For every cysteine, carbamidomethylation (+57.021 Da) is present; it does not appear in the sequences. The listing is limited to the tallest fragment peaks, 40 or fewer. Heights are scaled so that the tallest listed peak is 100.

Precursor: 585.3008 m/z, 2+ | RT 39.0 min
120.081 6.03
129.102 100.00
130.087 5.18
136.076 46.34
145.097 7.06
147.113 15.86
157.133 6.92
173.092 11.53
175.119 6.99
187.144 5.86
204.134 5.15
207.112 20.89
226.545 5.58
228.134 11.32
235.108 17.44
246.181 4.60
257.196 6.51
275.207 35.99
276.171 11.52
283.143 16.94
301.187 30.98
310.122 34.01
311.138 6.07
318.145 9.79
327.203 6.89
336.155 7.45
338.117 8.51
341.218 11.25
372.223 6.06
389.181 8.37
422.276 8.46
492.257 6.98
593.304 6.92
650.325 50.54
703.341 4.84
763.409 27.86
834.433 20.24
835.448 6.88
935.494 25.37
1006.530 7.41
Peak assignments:
* 175.119 = y1
* 492.257 = y4
* 593.304 = y5
* 650.325 = y6
* 763.409 = y7
* 935.494 = y9
* 1006.530 = y10
* 235.108 = b2
* 336.155 = b3
* 318.145 = b3-H2O
* 389.181 = b4-H2O
* 207.112 = a2
* 145.097 = AT-CO internal
* 173.092 = AT internal
* 136.076 = imm(Y)
Best candidate: YATAIGTGPYR
Conf.: confident, 99%
Modifications: none; Monoisotopic mass: 1168.5877 Da; Mass error: -0.5 ppm; Bonds covered: 8 of 10; Source protein: ABC-type dipeptide transport system, periplasmic component (Ferpe_2007, H9UEW1); Position in protein: 248-258; Neutral mass: 1168.587 Da; Stretches of unproven order: G8-Y10

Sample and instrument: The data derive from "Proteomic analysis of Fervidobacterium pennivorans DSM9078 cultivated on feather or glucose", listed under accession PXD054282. Sample organism: Fervidobacterium pennivorans DSM 9078. Experimental condition: strain: DSM 9078; genome: CP003260. Protein cleavage by trypsin. Instrument for these spectra: Orbitrap Exploris 480.